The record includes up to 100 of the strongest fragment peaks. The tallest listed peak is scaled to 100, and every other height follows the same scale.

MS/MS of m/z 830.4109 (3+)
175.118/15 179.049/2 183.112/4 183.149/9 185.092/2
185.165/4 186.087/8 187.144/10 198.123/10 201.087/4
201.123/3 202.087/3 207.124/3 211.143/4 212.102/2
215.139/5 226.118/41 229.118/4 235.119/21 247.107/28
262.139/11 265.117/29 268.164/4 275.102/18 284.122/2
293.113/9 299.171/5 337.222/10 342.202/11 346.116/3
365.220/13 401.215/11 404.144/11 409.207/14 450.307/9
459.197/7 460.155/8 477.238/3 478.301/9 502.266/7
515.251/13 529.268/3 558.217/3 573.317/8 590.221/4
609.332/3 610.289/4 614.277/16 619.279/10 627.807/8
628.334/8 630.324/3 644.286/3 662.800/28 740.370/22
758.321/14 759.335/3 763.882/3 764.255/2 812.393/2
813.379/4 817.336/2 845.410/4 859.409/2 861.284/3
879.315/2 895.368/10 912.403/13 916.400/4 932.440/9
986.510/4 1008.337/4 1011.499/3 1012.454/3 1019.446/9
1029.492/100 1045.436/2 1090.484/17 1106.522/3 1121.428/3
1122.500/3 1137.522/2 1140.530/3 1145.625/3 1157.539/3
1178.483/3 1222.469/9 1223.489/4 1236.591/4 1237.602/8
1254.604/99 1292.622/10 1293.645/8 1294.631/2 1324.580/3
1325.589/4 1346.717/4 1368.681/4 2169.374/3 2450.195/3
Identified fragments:
- 175.118: y1
- 401.215: y3
- 502.266: y4
- 630.324: y5
- 845.410: y7
- 932.440: y8
- 1029.492: y9
- 515.251: y9 2+
- 1157.539: y10
- 1254.604: y11
- 627.807: y11 2+
- 186.087: b2
- 299.171: b3
- 459.197: b4
- 644.286: b6
- 758.321: b7
- 912.403: b9
- 740.370: y6-H2O
- 1011.499: y9-H2O
- 1012.454: y9-NH3
- 1140.530: y10-NH3
- 1236.591: y11-H2O
- 895.368: b9-NH3
- 183.149: int. PL-CO
- 185.092: int. PS
- 198.123: int. PQ-CO
- 211.143: int. PL
- 212.102: int. NP
- 226.118: int. PQ
- 268.164: int. GPL
- 346.116: int. C(+57.02)GQ
- 365.220: int. PGPL
- 478.301: int. PGPLI
Rank 1: ANIC(+57.02)GQNPGPLIPQPSSQQTPER
Reliability: 99%
Mass error: -0.8 ppm; Intensity explained: 51%; Bonds covered: 15 of 22; Neutral mass: 2488.211 Da

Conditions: The sample material stems from Homo sapiens. Sample conditions: clinical group: rheumatoid arthritis; material: CD56+ NK cells; treatment: tocilizumab; time: 4 months; method: LC-MS/MS Q Exactive. The protease used was trypsin. Precursors were fragmented using HCD.